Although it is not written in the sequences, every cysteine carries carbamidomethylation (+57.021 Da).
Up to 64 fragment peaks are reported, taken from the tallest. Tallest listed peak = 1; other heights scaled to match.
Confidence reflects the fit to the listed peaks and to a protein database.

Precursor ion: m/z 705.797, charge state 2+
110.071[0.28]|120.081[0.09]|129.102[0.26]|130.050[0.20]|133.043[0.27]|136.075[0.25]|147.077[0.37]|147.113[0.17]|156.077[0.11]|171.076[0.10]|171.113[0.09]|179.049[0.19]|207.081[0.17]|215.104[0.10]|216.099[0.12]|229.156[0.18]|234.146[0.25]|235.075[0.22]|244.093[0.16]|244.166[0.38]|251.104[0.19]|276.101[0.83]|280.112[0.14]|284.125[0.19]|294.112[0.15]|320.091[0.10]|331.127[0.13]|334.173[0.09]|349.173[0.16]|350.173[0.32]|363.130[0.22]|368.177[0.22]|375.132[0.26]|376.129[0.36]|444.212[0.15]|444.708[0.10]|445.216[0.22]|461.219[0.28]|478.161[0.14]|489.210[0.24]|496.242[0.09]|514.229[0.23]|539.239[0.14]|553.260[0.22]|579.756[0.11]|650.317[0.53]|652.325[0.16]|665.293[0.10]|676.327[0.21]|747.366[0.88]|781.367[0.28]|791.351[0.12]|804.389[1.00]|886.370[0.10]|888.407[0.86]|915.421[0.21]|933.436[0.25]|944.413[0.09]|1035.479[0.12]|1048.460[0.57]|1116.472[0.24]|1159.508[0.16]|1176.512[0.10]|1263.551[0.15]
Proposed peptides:
1) M(ox)SQDEGPPGFDSK (firm, 99%)
PTMs: oxidation on M1 | Molecular formula: C58H87N15O24S | Backbone bonds with an ion: 12 of 12 | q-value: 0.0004 | Protein match: Dehydrogenase/reductase (SDR family) member 1 (dhrs1, Q6GQN9) | Species: Danio rerio | Neutral mass: 1409.579 Da | Termini: one end was not made by the enzyme | Residues whose order the peaks leave open: none
Explained peaks:
120.081 F immonium
129.102 y1-H2O
147.113 y1
171.076 b2-CH4SO
207.081 a2
234.146 y2
235.075 b2
284.125 internal EGP
331.127 internal SQD
349.173 y3
363.130 b3
478.161 b4
496.242 y4
514.229 internal PPGFD
553.260 y5
579.756 y11-H2O^2
650.317 y6
747.366 y7
804.389 y8
915.421 y9-H2O
933.436 y9
1048.460 y10
1159.508 y11-NH3
1176.512 y11
1263.551 y12

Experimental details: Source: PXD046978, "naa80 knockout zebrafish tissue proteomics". The sample derives from Danio rerio. Sample details: material: gut; genotype: wild type. The protease used was trypsin. The instrument in this experiment was Orbitrap Exploris 480; ions were fragmented by HCD.